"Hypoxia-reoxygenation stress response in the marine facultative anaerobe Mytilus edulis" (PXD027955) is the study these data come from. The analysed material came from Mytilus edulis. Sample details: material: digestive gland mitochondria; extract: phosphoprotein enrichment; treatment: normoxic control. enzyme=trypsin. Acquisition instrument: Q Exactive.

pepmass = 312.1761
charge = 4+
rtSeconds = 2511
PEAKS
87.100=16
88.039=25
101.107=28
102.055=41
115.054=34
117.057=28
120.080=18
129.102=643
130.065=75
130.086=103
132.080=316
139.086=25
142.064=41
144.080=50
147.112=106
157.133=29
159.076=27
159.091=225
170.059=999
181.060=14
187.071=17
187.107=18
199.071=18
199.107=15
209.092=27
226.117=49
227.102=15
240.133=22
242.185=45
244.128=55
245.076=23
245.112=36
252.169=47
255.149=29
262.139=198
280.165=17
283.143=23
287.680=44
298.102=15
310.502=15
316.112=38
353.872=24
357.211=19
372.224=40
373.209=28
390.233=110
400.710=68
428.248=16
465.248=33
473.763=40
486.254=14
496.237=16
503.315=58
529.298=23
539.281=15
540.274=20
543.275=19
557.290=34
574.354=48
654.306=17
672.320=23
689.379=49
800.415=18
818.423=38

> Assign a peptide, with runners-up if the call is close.
WLKEDALKDK (firm)

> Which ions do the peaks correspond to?
129.102 (y1-H2O) | 159.091 (W immonium) | 262.139 (y2) | 390.233 (y3) | 147.112 (y1) | 130.086 (y1-NH3) | 400.710 (y7-H2O^2+) | 503.315 (y4) | 244.128 (y2-H2O) | 689.379 (y6) | 574.354 (y5) | 287.680 (y5^2+) | 102.055 (E immonium) | 372.224 (y3-H2O) | 473.763 (y8^2+) | 316.112 (int. EDA) | 818.423 (y7) | 245.112 (y2-NH3) | 465.248 (y8-NH3^2+) | 101.107 (K immonium) | 373.209 (y3-NH3) | 88.039 (D immonium) | 353.872 (y9^3+) | 540.274 (b4-NH3) | 357.211 (int. LKD) | 187.107 (y3-NH3^2+) | 800.415 (y7-H2O) | 428.248 (int. DALK) | 298.102 (int. EDA-H2O) | 486.254 (int. LKED)

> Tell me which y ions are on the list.
y1, y2, y3, y4, y5, y6, y7, y8 and y9.

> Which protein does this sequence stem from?
HSP90B (MEDL_30224, A0A8S3SEB5), residues 284 to 293.

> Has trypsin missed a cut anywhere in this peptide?
Number missed: 2, directly after K3 and K8.